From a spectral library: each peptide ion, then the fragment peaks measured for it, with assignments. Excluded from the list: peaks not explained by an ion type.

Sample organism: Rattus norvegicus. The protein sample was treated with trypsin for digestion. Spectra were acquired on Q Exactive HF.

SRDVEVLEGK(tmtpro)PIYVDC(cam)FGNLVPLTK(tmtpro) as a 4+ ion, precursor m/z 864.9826
> 120.081 7 <F immonium>
> 136.076 6 <Y immonium>
> 305.214 5 <tag ion>
> 451.320 12 <y1+>
> 552.368 26 <y2+>
> 665.452 9 <y3+>
> 686.347 4 <b6+>
> 744.494 7 <y4-H2O+>
> 762.505 100 <y4+>
> 861.573 5 <y5+>
> 928.473 8 <b8+>
> 1389.805 9 <a10+>
> 1417.797 70 <b10+>
> 1599.944 8 <a12+>
> 1627.934 29 <b12+>
> 1728.968 5 <precursor++>
> 1790.997 24 <b13+>
> 1890.067 16 <b14+>
> 2005.094 27 <b15+>
> 2137.127 5 <a16+>
> 2165.125 11 <b16+>
> 2369.214 9 <b18+>
> 2455.264 5 <a19+>
> 2483.257 36 <b19+>
> 2568.347 5 <a20+>
> 2596.339 20 <b20+>
Confidence: 99%

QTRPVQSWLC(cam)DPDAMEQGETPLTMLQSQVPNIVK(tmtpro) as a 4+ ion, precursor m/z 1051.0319
> 159.092 3 <W immonium>
> 198.087 2 <int QS-H2O>
> 212.103 22 <b2-H2O+>
> 213.087 3 <b2-NH3+>
> 216.098 6 <int QS>
> 242.150 3 <int LQ>
> 276.065 2 <int C(cam)D>
> 284.124 3 <int PDA>
> 294.181 7 <int TPL-H2O>
> 312.192 5 <int TPL>
> 325.188 13 <int PVQ>
> 326.146 3 <int QSQ-H2O>
> 344.157 2 <int QSQ>
> 386.215 3 <b3+>
> 389.149 3 <int LC(cam)D>
> 399.151 2 <int DPDA>
> 424.256 3 <int VPNI>
> 443.232 4 <int PLTM>
> 451.320 37 <y1+>
> 544.211 3 <int PDAME>
> 550.389 40 <y2+>
> 556.316 4 <int PLTML>
> 582.336 3 <b5+>
> 663.474 12 <y3+>
> 672.266 3 <int PDAMEQ>
> 684.376 5 <int PLTMLQ>
> 710.395 5 <b6+>
> 777.517 8 <y4+>
> 797.428 4 <b7+>
> 857.543 4 <y5-NH3+>
> 874.569 100 <y5+>
> 955.513 3 <a8+>
> 973.638 7 <y6+>
> 983.507 8 <b8+>
> 1068.596 3 <a9+>
> 1079.567 3 <b9-NH3+>
> 1096.592 10 <b9+>
> 1256.623 5 <b10+>
> 1353.637 3 <b11-H2O+>
> 1354.624 3 <b11-NH3+>
> 1371.649 17 <b11+>
> 1565.716 2 <b13-H2O+>
> 1583.729 5 <b13+>
> 1636.749 3 <b14-H2O+>
> 1654.766 7 <b14+>
> 1785.806 3 <b15+>
> 1914.850 2 <b16+>
> 2228.971 2 <b19+>
> 2312.006 4 <b20-H2O+>
> 2330.020 6 <b20+>
> 2623.192 3 <b23-H2O+>
Confidence: 99%